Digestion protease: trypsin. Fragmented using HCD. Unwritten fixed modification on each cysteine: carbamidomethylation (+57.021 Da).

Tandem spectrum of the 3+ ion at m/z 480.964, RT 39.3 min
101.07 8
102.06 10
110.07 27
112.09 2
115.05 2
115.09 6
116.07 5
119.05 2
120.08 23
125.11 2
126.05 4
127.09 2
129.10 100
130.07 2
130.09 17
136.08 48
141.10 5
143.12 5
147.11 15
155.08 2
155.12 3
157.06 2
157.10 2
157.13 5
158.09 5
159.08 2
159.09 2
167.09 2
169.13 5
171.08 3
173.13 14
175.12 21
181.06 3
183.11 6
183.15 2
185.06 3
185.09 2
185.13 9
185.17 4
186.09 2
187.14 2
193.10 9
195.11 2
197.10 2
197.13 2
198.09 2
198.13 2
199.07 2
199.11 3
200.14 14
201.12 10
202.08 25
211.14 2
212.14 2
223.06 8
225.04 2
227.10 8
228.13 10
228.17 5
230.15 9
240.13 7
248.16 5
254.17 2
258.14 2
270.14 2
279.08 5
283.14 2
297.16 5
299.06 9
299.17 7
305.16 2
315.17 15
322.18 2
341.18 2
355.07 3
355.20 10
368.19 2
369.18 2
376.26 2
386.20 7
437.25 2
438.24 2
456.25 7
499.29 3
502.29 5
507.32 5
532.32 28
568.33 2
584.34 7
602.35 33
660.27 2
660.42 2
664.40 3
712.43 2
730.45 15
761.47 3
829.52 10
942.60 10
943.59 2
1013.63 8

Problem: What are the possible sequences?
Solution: LSNLALVKPEKTK - secure

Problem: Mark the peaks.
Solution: 102.06 (imm(E)), 116.07 (y2-NH3++), 129.10 (y1-H2O), 130.09 (y1-NH3), 147.11 (y1), 173.13 (a2), 183.11 (b2-H2O), 201.12 (b2), 230.15 (y2-H2O), 248.16 (y2), 297.16 (b3-H2O), 299.17 (int NLA), 315.17 (b3), 355.20 (int KPE), 376.26 (y3), 386.20 (int SNLA), 456.25 (int PEKT), 499.29 (b5), 507.32 (y9++), 584.34 (y5-H2O), 602.35 (y5), 664.40 (y12++), 730.45 (y6), 829.52 (y7), 942.60 (y8), 1013.63 (y9)

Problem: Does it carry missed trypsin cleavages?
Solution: 1, after K11.